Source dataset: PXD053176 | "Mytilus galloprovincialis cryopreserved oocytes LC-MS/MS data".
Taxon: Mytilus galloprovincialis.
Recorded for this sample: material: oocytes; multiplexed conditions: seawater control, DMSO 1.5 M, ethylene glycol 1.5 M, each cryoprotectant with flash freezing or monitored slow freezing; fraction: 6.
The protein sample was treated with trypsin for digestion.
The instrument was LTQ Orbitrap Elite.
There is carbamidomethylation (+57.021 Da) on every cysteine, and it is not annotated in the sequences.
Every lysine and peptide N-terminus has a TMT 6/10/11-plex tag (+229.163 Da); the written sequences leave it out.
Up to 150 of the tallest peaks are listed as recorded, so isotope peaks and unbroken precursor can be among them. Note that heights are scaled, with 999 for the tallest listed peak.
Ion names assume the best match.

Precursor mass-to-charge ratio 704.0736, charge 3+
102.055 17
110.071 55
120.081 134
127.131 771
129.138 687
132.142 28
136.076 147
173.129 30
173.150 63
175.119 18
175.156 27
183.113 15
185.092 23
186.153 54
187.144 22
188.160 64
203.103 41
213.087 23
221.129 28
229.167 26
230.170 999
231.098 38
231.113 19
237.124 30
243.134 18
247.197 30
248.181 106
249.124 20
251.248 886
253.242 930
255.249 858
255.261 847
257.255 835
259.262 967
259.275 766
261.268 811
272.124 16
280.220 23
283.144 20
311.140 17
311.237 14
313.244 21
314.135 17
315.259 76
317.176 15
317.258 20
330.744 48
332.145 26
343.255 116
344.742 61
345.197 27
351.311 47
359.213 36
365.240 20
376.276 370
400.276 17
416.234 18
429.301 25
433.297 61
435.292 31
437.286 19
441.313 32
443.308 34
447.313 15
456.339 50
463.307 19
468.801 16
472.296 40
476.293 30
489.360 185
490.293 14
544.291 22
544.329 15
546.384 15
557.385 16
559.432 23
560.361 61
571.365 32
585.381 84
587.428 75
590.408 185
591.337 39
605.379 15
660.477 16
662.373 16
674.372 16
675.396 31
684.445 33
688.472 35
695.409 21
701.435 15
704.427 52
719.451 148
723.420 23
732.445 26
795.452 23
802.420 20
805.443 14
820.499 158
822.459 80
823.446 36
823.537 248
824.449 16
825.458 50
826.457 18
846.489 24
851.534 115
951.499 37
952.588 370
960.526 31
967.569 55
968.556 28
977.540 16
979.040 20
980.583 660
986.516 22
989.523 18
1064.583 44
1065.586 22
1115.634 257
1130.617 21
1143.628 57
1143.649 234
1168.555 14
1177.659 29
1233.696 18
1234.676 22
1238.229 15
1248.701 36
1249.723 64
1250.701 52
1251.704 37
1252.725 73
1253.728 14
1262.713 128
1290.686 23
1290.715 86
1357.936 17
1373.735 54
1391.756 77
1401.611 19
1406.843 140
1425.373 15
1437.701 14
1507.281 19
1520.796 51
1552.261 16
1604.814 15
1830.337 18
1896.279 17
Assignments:
102.055 E immonium
120.081 F immonium
127.131 reporter
129.138 reporter
136.076 Y immonium
230.170 whole tag
314.135 int. TET-H2O
332.145 int. TET
344.742 b2(2+)
376.276 y1
489.360 y2
559.432 a1
587.428 b1
590.408 y3
660.477 a2
688.472 b2
701.435 y4-H2O
719.451 y4
802.420 b9-H2O(2+)
820.499 y5
823.537 a3
851.534 b3
952.588 a4
967.569 y6
980.583 b4
1143.649 b5
1262.713 a6
1290.715 b6
1391.756 b7
1520.796 b8
1604.814 b9-NH3
Plausible peptides: {"KTYEYFTETLK": 0.99}
Theoretical neutral mass: 2109.1966 Da
Error: +1.1 ppm
Cleavages seen: 10 of 10
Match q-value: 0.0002
Measured neutral mass: 2109.199 Da
Residues the ladder does not order: none
Looks chimeric with: LLEFNQGK (2+, m/z 703.92): y2 433.297, b2 456.339, b3 585.381, y4 675.396, b4 732.445, b5 846.489